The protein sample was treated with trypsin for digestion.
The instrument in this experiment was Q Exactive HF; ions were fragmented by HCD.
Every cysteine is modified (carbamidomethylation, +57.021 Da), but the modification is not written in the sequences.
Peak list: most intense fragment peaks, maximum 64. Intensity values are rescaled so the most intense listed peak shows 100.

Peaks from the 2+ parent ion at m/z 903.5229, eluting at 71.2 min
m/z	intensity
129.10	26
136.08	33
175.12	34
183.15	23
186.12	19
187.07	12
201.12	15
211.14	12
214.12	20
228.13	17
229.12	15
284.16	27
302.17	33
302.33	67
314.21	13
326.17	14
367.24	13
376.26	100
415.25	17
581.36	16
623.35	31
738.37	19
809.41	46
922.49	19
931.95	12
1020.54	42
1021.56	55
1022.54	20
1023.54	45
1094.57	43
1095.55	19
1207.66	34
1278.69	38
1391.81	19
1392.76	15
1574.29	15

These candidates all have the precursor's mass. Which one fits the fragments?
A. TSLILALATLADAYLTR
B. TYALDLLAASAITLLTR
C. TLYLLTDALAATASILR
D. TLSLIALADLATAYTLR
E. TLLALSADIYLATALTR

A = TSLILALATLADAYLTR. In terms of matched b and y ions, the counts are 12 for A, 1 for B, 1 for C, 9 for D and 2 for E.

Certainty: 99%
Assigned peaks:
ion	m/z
immonium Y	136.08
y1	175.12
internal AD	187.07
internal SL	201.12
b3-H2O	284.16
b3	302.17
internal SLI	314.21
b4	415.25
b6-H2O	581.36
y5	623.35
y6	738.37
y7	809.41
y8	922.49
y9	1023.54
y10	1094.57
y11	1207.66
y12	1278.69
y13	1391.81